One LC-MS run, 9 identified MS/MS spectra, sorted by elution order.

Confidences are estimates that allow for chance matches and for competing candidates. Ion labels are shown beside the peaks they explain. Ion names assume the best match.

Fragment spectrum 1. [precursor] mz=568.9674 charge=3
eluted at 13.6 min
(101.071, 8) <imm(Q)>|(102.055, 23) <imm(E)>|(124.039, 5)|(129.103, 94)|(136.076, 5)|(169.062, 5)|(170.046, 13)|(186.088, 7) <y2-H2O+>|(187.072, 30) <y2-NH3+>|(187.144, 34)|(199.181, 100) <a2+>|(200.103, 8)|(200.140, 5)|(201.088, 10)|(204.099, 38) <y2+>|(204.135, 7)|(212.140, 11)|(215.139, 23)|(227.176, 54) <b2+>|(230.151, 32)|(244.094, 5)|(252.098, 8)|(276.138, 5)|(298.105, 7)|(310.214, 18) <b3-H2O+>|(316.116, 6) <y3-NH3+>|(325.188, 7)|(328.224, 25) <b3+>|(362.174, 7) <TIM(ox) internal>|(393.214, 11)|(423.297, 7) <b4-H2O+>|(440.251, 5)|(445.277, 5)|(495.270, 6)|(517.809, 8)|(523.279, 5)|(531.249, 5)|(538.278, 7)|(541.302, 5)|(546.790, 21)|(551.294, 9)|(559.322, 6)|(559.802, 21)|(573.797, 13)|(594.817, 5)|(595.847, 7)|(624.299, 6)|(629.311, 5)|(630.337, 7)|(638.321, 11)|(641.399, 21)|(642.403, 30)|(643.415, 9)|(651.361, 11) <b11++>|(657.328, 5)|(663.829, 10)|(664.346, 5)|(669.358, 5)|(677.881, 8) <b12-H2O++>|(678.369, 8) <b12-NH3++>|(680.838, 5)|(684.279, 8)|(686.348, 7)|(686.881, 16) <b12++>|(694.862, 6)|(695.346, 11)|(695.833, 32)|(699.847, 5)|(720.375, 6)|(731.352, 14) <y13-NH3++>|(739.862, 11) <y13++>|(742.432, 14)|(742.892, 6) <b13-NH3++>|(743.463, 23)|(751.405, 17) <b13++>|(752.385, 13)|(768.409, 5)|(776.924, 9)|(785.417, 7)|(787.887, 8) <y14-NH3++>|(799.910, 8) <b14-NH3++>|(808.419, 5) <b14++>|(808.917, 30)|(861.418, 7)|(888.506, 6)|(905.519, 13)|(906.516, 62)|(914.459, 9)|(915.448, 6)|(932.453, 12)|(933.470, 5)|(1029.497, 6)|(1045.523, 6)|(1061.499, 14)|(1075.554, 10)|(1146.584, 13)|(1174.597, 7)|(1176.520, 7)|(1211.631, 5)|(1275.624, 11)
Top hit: ILTIM(ox)KEKEAQAENA 90%
Modified residues: oxidation on M5
Chemical formula: C72H125N19O26S
Precursor mass error: +2.3 ppm
Matched intensity: 32%
Observed mass: 1703.880 Da

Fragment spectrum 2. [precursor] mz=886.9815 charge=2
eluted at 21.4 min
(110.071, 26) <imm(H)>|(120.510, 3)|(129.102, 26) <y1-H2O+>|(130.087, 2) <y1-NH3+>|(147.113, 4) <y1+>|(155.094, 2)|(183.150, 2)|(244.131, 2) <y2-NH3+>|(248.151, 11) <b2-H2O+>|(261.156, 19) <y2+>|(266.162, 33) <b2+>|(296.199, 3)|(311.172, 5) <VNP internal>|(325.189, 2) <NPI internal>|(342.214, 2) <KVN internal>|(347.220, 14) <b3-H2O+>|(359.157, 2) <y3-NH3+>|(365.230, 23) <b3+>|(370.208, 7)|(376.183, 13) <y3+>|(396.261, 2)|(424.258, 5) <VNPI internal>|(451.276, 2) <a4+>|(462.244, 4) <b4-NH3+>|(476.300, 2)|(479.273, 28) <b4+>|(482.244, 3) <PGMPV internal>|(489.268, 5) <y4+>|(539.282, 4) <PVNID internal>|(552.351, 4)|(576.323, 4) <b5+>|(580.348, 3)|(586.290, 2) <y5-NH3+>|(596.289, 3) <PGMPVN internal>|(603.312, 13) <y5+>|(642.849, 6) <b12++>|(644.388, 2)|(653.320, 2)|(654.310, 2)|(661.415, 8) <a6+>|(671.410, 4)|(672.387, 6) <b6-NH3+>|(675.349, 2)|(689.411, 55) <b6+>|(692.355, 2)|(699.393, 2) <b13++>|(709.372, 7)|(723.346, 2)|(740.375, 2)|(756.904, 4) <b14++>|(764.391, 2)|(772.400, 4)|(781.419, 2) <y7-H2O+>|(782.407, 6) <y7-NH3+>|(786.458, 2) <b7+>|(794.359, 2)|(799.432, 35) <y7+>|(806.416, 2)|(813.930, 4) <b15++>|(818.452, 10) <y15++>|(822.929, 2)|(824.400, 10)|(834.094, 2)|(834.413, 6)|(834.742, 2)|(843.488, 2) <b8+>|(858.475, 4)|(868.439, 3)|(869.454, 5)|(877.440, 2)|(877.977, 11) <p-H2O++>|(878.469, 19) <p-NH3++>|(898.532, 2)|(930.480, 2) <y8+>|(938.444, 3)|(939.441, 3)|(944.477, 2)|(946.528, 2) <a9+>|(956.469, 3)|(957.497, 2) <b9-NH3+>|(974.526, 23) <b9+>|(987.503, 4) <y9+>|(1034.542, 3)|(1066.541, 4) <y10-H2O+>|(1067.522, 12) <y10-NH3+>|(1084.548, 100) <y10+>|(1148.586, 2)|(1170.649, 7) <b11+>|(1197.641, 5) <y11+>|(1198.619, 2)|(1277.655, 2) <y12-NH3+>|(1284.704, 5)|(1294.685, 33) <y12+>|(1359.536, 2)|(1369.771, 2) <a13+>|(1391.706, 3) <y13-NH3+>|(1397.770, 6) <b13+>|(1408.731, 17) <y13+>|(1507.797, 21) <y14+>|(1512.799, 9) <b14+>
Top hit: HKVNPIPGMPVNIDNK 99%
Modified residues: none
Chemical formula: C78H129N23O22S
Precursor mass error: +4.6 ppm
Matched intensity: 85%
Observed mass: 1771.948 Da

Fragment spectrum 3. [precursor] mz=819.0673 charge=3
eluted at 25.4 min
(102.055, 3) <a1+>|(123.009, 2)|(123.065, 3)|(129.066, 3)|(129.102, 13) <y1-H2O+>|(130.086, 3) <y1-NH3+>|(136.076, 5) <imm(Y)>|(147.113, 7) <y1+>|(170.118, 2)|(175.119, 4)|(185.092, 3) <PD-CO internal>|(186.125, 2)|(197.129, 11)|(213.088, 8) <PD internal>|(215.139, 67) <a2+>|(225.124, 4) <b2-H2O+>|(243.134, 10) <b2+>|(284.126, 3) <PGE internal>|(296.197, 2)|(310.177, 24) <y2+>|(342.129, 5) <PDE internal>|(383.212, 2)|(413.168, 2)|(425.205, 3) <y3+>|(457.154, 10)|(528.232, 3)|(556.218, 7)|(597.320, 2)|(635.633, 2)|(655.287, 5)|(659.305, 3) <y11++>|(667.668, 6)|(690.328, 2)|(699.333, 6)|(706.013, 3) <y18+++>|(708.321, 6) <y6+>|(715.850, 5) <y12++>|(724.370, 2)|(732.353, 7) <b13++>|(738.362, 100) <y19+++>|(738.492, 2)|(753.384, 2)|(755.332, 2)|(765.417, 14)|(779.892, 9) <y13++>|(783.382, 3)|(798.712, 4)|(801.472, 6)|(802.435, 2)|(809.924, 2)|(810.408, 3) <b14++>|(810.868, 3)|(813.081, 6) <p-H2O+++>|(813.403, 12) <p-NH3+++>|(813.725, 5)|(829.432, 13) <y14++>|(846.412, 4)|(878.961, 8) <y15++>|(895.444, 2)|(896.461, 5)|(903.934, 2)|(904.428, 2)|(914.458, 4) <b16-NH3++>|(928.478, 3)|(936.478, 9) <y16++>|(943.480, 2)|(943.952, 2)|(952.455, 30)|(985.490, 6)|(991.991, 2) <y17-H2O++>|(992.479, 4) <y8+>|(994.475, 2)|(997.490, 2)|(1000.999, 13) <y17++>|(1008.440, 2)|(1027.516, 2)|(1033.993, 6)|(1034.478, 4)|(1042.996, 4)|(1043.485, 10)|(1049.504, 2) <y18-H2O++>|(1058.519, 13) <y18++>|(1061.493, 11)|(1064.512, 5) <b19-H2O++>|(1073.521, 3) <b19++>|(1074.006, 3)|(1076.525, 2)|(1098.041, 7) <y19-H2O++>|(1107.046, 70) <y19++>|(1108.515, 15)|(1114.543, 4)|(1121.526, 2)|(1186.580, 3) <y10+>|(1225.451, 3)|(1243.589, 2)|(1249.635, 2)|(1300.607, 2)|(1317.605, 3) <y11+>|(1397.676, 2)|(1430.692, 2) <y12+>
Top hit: EIPDEDVVKIMGHRQPGEDYK 90%
Modified residues: none
Chemical formula: C106H167N29O36S
Precursor mass error: -2.0 ppm
Matched intensity: 65%
Observed mass: 2454.180 Da
Further peaks fit a co-eluting peptide: EISGRLEEM(ox)PGEEGYPAYLSSK (3+), giving 765.417 is y7+, 928.478 is y8+, 1061.493 is b9+, 1114.543 is y10+, 1243.589 is y11+, 1300.607 is y12+

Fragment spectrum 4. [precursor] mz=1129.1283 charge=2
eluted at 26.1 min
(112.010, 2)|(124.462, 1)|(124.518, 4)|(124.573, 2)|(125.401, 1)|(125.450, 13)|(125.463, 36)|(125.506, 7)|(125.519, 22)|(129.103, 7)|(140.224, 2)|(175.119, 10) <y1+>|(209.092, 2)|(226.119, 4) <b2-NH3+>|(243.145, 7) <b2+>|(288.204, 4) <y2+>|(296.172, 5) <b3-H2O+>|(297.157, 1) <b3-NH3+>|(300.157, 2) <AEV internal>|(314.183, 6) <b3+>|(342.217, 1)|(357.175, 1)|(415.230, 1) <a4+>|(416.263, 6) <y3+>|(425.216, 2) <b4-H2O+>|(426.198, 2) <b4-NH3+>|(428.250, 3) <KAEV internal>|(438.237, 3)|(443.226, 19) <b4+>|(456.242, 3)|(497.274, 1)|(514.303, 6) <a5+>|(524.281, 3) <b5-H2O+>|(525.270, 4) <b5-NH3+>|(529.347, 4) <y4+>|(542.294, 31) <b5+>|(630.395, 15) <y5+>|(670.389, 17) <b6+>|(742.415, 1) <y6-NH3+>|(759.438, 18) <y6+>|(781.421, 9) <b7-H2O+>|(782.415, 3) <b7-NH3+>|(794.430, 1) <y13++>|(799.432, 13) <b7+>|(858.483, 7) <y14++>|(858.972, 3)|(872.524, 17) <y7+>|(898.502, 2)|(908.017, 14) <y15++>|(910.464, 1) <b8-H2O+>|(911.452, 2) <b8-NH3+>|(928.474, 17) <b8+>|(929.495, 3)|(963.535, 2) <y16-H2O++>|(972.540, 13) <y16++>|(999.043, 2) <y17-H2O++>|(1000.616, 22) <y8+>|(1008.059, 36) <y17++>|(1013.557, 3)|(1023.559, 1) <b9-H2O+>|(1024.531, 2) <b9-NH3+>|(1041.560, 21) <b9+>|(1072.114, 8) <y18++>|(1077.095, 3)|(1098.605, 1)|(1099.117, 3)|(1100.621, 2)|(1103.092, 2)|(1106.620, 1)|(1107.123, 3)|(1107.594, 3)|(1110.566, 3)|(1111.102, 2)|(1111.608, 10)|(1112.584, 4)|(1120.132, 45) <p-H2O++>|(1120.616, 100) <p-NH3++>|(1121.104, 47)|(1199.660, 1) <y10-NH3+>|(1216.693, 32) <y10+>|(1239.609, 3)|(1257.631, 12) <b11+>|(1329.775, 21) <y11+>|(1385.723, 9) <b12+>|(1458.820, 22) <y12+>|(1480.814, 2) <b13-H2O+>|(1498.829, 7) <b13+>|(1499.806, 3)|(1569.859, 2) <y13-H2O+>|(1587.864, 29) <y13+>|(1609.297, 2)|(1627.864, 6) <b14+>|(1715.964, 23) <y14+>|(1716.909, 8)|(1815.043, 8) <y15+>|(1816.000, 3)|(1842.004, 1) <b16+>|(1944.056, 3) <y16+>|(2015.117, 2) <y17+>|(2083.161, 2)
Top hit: NKAEVKEELSEKIETLQLR 99%
Modified residues: none
Chemical formula: C97H169N27O34
Precursor mass error: +4.2 ppm
Matched intensity: 75%
Observed mass: 2256.242 Da

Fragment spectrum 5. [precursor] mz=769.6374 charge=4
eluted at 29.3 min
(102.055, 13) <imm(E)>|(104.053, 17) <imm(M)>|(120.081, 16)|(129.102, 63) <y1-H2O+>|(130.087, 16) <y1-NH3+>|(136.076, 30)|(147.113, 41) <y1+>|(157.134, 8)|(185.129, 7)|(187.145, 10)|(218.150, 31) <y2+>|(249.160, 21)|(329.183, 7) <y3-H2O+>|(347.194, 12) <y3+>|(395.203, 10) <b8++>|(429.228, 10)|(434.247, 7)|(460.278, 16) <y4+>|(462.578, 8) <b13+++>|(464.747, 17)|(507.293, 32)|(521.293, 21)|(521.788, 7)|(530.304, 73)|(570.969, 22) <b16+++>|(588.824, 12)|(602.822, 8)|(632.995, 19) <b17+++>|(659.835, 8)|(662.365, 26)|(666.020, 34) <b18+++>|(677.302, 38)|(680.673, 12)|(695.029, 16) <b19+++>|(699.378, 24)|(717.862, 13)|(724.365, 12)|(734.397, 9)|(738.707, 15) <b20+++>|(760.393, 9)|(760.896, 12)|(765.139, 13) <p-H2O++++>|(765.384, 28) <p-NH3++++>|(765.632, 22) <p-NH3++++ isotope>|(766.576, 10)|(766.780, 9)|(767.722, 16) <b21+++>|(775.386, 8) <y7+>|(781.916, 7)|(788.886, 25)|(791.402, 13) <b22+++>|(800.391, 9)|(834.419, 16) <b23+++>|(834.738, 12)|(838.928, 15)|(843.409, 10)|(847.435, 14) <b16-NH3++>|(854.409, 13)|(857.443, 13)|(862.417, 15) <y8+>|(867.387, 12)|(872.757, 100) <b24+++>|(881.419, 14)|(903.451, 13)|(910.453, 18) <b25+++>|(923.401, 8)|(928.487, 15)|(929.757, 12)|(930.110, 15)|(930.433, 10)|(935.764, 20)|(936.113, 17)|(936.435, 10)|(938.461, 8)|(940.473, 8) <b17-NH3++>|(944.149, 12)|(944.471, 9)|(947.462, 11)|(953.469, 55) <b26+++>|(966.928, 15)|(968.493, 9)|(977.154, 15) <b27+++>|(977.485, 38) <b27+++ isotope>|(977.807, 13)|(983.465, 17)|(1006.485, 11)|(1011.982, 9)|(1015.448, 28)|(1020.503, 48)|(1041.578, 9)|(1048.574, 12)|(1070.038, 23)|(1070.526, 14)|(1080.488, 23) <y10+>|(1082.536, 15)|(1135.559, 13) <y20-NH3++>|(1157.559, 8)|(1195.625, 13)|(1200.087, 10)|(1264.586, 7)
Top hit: RGSSGSTRPLRTEVPEWVSMSAEDIEAK 99%
Modified residues: none
Chemical formula: C129H211N39O46S
Precursor mass error: +3.7 ppm
Matched intensity: 43%
Observed mass: 3074.520 Da

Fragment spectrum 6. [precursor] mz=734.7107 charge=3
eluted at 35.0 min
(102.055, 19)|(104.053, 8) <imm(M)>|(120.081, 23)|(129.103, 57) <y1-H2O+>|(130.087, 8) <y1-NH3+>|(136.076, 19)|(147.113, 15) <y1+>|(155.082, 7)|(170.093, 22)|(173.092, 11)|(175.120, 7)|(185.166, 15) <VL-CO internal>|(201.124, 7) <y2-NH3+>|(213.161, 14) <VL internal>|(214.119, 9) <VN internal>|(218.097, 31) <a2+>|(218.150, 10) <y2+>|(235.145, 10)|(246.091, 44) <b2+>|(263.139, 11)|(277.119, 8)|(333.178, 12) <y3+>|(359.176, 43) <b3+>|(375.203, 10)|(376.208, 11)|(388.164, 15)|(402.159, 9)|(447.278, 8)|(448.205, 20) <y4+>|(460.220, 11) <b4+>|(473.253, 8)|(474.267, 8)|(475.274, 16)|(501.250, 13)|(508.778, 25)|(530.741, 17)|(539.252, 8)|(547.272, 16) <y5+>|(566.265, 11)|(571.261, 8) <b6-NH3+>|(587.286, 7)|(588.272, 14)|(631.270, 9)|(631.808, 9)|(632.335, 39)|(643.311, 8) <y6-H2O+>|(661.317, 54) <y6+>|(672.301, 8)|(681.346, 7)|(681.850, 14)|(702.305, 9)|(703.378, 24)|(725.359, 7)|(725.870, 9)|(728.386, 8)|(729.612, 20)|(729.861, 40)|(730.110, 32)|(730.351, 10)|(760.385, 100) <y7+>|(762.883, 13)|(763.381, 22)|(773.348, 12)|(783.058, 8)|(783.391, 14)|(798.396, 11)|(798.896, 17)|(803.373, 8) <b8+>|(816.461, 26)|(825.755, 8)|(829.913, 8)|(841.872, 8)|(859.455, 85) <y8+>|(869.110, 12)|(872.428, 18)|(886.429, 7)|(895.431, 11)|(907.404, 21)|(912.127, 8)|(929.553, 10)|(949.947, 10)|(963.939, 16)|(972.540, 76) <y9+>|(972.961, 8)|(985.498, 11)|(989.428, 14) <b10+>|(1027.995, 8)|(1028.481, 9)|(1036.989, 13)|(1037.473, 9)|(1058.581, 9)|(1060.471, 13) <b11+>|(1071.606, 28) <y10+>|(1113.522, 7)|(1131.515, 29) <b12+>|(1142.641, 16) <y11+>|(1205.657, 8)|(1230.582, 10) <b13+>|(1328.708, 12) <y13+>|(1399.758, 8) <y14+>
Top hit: NMITGASQADAAVLVVNVDDAK 99%
Modified residues: none
Chemical formula: C92H156N26O34S
Precursor mass error: +4.8 ppm
Matched intensity: 47%
Observed mass: 2201.110 Da

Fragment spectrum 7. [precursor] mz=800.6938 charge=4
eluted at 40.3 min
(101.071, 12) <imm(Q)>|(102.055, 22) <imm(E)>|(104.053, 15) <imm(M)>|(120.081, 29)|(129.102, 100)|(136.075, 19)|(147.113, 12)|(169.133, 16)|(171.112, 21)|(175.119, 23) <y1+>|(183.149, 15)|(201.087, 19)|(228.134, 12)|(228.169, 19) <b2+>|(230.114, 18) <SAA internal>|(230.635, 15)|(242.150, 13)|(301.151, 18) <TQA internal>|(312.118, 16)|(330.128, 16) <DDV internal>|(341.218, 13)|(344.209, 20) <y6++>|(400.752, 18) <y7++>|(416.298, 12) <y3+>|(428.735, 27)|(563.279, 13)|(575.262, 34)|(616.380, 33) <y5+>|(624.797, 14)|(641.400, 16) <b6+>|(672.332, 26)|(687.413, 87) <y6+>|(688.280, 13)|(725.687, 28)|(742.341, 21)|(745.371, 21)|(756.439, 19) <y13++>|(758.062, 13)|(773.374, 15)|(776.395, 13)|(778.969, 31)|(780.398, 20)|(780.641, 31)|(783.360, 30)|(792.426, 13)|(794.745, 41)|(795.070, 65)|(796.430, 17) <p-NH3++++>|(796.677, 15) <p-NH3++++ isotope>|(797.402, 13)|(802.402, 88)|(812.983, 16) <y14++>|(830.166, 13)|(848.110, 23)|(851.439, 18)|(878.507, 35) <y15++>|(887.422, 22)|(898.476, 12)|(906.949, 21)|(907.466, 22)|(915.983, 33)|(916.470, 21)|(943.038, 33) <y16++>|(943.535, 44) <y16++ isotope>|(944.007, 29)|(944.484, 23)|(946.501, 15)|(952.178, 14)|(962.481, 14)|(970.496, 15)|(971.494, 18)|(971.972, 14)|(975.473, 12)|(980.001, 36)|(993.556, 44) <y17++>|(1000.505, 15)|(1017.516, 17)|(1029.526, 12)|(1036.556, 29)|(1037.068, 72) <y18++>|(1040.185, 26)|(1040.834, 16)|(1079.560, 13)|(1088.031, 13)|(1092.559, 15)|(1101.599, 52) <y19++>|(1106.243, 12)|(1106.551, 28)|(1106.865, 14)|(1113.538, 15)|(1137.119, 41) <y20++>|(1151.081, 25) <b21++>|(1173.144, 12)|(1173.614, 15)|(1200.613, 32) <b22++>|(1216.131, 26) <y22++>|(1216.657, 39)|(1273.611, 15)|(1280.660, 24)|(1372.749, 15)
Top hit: VKTQAIQSAAESTEMLLRIDDVIAAEKLR 99%
Modified residues: none
Chemical formula: C137H239N39O46S
Precursor mass error: +5.6 ppm
Matched intensity: 33%
Observed mass: 3198.746 Da

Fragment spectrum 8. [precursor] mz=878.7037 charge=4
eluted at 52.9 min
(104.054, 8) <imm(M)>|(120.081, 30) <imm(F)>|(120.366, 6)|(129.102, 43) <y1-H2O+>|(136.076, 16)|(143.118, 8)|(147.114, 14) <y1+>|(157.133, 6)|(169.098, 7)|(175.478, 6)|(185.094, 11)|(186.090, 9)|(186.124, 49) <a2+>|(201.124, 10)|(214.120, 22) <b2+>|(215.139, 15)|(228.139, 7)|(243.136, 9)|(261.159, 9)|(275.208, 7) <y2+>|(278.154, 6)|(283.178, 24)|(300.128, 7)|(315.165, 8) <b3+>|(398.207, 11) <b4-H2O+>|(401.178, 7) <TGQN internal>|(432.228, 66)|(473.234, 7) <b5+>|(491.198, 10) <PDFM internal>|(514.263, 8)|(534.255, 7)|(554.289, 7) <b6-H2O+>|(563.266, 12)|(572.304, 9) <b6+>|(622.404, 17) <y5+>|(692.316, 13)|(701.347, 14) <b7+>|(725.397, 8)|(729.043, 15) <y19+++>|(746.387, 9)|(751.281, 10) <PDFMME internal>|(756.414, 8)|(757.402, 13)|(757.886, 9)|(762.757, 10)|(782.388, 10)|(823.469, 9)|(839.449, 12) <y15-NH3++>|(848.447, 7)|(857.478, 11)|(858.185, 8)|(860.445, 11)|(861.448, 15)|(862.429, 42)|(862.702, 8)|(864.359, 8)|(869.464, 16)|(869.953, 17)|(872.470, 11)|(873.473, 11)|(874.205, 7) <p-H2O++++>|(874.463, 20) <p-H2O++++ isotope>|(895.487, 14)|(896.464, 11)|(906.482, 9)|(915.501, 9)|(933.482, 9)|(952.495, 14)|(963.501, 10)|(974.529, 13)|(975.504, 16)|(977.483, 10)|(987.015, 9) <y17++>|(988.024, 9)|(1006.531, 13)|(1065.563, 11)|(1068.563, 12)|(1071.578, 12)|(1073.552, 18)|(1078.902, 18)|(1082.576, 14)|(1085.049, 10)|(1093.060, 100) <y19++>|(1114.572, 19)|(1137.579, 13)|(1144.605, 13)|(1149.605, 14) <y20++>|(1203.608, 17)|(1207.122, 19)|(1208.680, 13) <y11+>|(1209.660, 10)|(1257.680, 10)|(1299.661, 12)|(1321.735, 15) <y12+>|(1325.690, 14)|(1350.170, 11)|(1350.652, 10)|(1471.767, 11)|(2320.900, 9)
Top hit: NVTTGVELTGQNLPDFMMEILNNGGLMPHLKK 90%
Modified residues: none
Chemical formula: C153H251N41O47S3
Precursor mass error: +5.2 ppm
Matched intensity: 35%
Observed mass: 3510.786 Da

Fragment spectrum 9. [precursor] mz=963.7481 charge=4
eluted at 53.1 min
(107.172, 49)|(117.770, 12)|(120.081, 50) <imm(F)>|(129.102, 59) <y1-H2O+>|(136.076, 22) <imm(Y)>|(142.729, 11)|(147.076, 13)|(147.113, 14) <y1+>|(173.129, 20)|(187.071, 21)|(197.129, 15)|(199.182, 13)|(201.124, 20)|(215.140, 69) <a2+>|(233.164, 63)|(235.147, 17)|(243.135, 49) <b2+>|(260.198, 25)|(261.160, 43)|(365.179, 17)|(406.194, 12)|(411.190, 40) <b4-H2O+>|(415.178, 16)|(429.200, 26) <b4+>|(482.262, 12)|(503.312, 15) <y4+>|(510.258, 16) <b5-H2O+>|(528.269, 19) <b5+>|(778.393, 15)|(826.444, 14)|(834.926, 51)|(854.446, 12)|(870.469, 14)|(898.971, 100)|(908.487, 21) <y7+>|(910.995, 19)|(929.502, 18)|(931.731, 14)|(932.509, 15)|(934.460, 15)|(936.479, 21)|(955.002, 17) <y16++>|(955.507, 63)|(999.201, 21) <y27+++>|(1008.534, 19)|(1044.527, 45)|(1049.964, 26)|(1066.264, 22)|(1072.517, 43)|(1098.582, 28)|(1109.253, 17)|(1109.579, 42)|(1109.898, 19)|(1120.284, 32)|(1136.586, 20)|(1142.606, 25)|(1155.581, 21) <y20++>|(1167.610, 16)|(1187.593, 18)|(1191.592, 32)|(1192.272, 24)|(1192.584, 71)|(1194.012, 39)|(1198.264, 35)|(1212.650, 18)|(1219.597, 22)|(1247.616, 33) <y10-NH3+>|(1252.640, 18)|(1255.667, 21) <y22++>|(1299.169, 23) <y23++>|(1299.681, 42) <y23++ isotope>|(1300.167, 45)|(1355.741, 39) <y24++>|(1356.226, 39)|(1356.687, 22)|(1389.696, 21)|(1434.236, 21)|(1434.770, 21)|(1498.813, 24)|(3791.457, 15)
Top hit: ELADVESIEGVISSLDGTKYAPIVTENLEEFEKVK 90%
Modified residues: none
Chemical formula: C171H275N39O61
Precursor mass error: +0.4 ppm
Matched intensity: 28%
Observed mass: 3850.963 Da

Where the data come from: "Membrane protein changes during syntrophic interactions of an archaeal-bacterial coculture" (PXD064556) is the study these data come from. Species listed for the study: Nitratidesulfovibrio vulgaris str. Hildenborough and Methanococcus maripaludis S2. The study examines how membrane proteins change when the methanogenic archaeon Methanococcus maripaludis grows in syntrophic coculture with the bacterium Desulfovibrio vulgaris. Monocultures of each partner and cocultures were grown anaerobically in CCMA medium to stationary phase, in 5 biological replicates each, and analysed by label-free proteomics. Conditions of this sample: treatment: monoculture; material: whole cells; medium: CCMA medium, anaerobic, 37 °C; time: stationary phase. Enzyme: trypsin. Peptides were fragmented with HCD and the spectra were recorded on Orbitrap Exploris 480.